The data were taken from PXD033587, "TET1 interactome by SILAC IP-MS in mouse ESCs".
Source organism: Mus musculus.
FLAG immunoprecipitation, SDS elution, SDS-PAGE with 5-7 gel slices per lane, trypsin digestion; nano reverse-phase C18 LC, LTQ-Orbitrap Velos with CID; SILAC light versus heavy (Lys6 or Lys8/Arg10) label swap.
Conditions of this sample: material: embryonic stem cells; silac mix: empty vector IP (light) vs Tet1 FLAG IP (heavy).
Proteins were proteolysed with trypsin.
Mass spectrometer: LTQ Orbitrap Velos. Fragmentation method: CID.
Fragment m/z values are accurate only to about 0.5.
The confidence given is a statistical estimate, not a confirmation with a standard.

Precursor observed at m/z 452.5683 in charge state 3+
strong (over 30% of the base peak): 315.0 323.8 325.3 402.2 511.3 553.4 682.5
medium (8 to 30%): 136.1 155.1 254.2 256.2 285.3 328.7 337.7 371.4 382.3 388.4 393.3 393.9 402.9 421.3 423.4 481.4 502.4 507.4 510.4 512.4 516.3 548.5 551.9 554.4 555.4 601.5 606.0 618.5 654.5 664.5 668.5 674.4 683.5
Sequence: SR[+10.0083]QEYEDIAVK[+8.0142]
Est. probability: 0.99
Modifications: a heavy SILAC label on R2 and a heavy SILAC label on K11
Formula: C45[13C]12H92N10[15N]6O21
Matched intensity: 66%
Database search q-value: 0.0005
Protein: UDP-N-acetylglucosamine--peptide N-acetylglucosaminyltransferase 110 kDa subunit (Ogt, Q8CGY8)
Protein's organism: Mus musculus
Precursor neutral mass: 1354.683 Da
Residues the ladder does not order: S1-Q3, D7-I8, A9-V10
Ion assignments: 155.1 -> y1, 325.3 -> y3, 553.4 -> y5, 682.5 -> y6, 423.4 -> y7(2+), 382.3 -> b3, 511.3 -> b4, 256.2 -> b4(2+), 674.4 -> b5, 337.7 -> b5(2+), 402.2 -> b6(2+), 516.3 -> b8(2+), 601.5 -> b10(2+), 421.3 -> y4-NH3, 393.3 -> b6-H2O(2+), 507.4 -> b8-H2O(2+), 254.2 -> y2 or b2, 551.9 -> y9(2+) or b9(2+), 136.1 -> imm(Y), 512.4 -> b4 iso1, 554.4 -> y5 iso1, 683.5 -> y6 iso1